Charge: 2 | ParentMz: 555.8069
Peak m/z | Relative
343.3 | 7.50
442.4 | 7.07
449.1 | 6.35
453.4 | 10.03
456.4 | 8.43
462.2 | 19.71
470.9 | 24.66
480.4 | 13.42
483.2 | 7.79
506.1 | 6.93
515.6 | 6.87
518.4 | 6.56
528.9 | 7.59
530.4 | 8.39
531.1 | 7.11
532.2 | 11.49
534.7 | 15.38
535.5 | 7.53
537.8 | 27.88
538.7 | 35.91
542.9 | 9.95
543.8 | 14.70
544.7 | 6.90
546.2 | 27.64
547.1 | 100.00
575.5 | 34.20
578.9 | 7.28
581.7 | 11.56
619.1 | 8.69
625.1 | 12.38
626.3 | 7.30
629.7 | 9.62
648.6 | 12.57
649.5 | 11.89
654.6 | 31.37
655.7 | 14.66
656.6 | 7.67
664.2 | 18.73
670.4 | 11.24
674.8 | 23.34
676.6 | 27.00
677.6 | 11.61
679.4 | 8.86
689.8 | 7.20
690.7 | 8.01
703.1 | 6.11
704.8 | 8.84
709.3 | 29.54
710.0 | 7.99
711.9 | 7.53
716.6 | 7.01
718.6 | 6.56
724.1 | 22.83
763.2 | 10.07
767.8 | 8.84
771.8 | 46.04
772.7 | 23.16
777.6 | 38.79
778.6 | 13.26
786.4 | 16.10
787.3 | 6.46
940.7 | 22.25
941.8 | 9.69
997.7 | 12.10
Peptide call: LGYTTLDLSK (confidence 0.99)
PTMs: none
Elemental formula: C50H83N11O17
Monoisotopic mass: 1109.5968 Da
Mass error: +2.2 ppm
Intensity explained: 30%
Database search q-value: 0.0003
Precursor neutral mass: 1109.599 Da
Annotated peaks: 575.5 is y5; 676.6 is y6; 777.6 is y7; 940.7 is y8; 470.9 is y8++; 997.7 is y9; 518.4 is b5-H2O; 547.1 is precursor-H2O++; 677.6 is y6 M+1; 778.6 is y7 M+1; 941.8 is y8 M+1

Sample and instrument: Sample species: Selaginella moellendorffii. The sample: run type: fraction series; material: green tissue; extract: native protein extract, size exclusion chromatography; fraction: SEC fraction 05. Digest: trypsin. The mass spectrometer was Orbitrap Fusion Lumos. Low-resolution MS/MS; allow 0.5 m/z on fragment masses.